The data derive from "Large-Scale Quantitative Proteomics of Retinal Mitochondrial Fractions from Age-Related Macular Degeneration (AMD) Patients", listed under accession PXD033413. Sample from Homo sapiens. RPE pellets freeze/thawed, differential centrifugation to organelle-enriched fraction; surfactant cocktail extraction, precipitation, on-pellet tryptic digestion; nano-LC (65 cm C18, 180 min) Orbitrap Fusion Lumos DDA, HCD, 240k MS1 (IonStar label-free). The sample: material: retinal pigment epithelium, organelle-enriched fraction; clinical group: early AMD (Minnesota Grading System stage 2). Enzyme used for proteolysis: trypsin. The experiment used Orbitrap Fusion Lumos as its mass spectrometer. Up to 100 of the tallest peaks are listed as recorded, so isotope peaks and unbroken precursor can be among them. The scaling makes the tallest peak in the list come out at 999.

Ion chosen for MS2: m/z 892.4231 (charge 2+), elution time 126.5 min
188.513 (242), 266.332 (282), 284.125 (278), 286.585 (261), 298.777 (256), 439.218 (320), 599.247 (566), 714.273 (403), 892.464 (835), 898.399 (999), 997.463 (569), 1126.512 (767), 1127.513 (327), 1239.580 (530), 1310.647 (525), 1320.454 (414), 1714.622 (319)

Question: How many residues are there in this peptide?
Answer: The peptide has 16 residues.

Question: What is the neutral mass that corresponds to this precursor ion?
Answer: M = (m/z − 1.00728) × 2 = 1782.832 Da.

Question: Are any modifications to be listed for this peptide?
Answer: Yes, it has carbamidomethylation on C13.

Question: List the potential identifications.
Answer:
- GDLSTALEVAIDC[Carbamidomethyl]YEK	99%

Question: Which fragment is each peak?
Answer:
ion	m/z
y7+	898.40
y9+	1126.51
y8+	997.46
y4+	599.25
y10+	1239.58
y11+	1310.65
y5+	714.27
y9+ isotope	1127.51
y3+	439.22

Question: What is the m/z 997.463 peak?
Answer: m/z 997.463 is assigned as y8+, that is, the last 8 residues (VAIDCYEK), charge 1+.

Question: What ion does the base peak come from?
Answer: The identity of the m/z 898.399 peak is y7+: the last 7 residues (AIDCYEK), charge 1+.

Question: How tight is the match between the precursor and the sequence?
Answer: We calculate m/z 892.4246, so the error is -1.6 ppm.

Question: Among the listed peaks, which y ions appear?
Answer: y3, y4, y5, y7, y8, y9, y10 and y11.